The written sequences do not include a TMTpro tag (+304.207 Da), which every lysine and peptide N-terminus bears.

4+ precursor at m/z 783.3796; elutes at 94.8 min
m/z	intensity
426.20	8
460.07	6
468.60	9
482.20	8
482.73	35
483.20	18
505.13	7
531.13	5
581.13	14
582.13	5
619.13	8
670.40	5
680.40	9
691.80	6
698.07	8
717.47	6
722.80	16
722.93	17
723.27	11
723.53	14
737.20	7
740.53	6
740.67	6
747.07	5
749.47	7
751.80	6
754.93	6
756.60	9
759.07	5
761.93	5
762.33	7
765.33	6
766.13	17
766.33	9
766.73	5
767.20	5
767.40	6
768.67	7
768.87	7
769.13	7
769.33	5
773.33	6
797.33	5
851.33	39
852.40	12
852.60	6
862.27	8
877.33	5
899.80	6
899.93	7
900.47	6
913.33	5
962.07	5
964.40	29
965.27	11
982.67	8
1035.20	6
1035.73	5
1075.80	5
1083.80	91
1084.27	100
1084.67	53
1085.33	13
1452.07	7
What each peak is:
y4: 505.13
y5 +N: 619.13
y6 +F: 766.13
y7 +F: 913.33
y12²⁺: 761.93
y17²⁺: 1035.20
y18²⁺ +P: 1084.27
b2 +LY: 581.13
b3 +V: 680.40
b4 +G: 737.20
b5 +N: 851.33
b6 +I: 964.40
b6²⁺: 482.73
b2 iso1: 582.13
b5 iso1: 852.40
b6 iso1: 965.27
Match: LYVGNIPFGITEEAM(+15.99)M(+15.99)DFFNAQMR
Estimated confidence: 98%
Runners-up: none
Modifications: oxidation on M15 and oxidation on M16
Formula: C134[13C]7H213N31[15N]2O41S3
Theoretical neutral mass: 3129.4934 Da
Precursor error: -1.3 ppm
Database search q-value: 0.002
From protein: Splicing factor U2AF 65 kDa subunit (U2AF2, P26368)
Position in protein: 151-174
Protein's organism: Homo sapiens
Precursor neutral mass: 3129.489 Da
Residues whose order the peaks leave open: L1-Y2, F8-E12, E13-D17, A21-R24

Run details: The analysed material came from Homo sapiens. Experimental condition: material: pluripotent stem cell chromatin; extract: anti-PCGF3+5 chromatin immunoprecipitation (RIME). Cleavage enzyme: trypsin. Fragment spectra were generated by CID and measured on Orbitrap Fusion Lumos. Low-resolution MS/MS; allow 0.5 m/z on fragment masses.